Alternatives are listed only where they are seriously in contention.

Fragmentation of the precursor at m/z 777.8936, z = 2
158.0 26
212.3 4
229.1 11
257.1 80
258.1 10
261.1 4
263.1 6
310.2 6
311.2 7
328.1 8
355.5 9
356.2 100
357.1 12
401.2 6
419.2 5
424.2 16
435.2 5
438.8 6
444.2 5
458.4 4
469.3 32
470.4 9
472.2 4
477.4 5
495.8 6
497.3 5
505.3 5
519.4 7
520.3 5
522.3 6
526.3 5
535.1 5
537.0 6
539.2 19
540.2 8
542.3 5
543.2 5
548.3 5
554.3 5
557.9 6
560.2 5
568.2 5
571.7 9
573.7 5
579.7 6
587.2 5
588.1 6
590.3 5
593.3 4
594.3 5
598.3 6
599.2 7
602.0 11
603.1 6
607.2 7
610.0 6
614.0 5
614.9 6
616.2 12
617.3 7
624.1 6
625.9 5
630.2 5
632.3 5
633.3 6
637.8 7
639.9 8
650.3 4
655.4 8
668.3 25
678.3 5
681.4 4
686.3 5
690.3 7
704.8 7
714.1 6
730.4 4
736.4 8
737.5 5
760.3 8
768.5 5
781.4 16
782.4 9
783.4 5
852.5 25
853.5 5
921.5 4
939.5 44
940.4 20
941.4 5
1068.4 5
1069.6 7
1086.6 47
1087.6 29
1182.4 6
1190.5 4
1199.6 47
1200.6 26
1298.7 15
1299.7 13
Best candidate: (carb)-NVVLFSAIEDNYK
Est. probability: 90%
Modifications: carbamylation on the N-terminus
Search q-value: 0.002
Measured neutral mass: 1553.773 Da
Identified fragments: y2 at 310.2; y3 at 424.2; y4 at 539.2; y5 at 668.3; y6 at 781.4; y7 at 852.5; y8 at 939.5; y9 at 1086.6; y10 at 1199.6; y11 at 1298.7; b1 at 158.0; b2 at 257.1; b3 at 356.2; b4 at 469.3; b5 at 616.2; y4-NH3 at 522.3; y5-H2O at 650.3; y8-H2O at 921.5; y9-H2O at 1068.4; y9-NH3 at 1069.6; b5-H2O at 598.3; b6-NH3 at 686.3; a2 at 229.1; a3 at 328.1; b3 iso1 at 357.1; y4 iso1 at 540.2; y6 iso1 at 782.4; y7 iso1 at 853.5; y8 iso1 at 940.4; y9 iso1 at 1087.6; y10 iso1 at 1200.6; y11 iso1 at 1299.7

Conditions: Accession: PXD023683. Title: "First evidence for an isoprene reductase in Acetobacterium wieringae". Recorded for this sample: organism: enrichment culture (Acetobacterium wieringae and Comamonas sp.); material: cells; medium: H2/bicarbonate minimal medium; treatment: no isoprene; time: 10 days. The proteins had been digested by trypsin. Mass spectrometer: Orbitrap Fusion Lumos. Fragmentation method: HCD. Fragment tolerance: 0.5 m/z.